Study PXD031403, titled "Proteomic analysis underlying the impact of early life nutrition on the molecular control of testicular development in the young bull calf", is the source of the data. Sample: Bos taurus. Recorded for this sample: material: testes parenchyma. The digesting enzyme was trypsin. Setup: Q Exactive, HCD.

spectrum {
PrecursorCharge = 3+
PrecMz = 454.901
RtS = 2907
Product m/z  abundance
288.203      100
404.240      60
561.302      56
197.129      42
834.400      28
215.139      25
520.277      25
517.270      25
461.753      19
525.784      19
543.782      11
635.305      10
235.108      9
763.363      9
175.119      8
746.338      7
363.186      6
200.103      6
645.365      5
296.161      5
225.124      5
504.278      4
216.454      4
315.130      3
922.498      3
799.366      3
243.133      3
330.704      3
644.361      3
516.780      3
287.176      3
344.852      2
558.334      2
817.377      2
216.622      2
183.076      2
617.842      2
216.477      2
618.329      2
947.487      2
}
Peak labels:
- y1 +R, 175.119
- b2 +IT, 215.139
- b2-H2O, 197.129
Peptide call: ITEEEMDVLKR
Match confidence: 60%
Also possible: none of these 40%
Observed mass: 1361.681 Da